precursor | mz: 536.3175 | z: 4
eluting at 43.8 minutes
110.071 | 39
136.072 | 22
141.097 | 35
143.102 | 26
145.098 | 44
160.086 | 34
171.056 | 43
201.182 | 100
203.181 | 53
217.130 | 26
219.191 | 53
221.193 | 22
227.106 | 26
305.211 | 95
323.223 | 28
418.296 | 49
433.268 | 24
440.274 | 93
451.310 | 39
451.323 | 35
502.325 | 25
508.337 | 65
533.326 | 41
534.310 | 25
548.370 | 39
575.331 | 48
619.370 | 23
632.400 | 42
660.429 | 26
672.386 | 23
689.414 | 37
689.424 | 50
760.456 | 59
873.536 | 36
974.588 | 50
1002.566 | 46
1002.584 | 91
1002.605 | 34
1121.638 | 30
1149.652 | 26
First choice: [iTRAQ8plex]-RIDALEFLPFQGK[iTRAQ8plex]
How sure: 0.99
Mods: an iTRAQ 8-plex tag on the N-terminus and an iTRAQ 8-plex tag on K13
Molecular formula: C86[13C]14H160N24[15N]2O25
Precursor mass error: -2.3 ppm
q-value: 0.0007
Protein match: tRNA (guanine(10)-N(2))-methyltransferase TRMT11 (Trmt11, Q9CWH5)
Residues: 127-139
Neutral mass: 2141.241 Da
Order taken from the database: R1-D3, L8-Q11
What each peak is: 305.211 cleaved tag | 451.323 y1 | 508.337 y2 | 575.331 b7^2 | 619.370 y3-17 | 672.386 b3-17 | 689.424 b3 | 760.456 b4 | 873.536 b5 | 974.588 a6 | 1002.584 b6 | 1149.652 b7

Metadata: The sample was taken from Mus musculus. Sample conditions: material: cultured fibroblast cells; time: 24 h treatment; medium: DMEM with 10% fetal bovine serum; mixed in run: normal NIH-3T3 and Ras-transformed NIH-3T3 cells treated with vehicle (DMSO), geldanamycin, PU-H71 or pochoxime A. Proteins were subjected to digestion with trypsin. The measurements were made on TripleTOF 5600.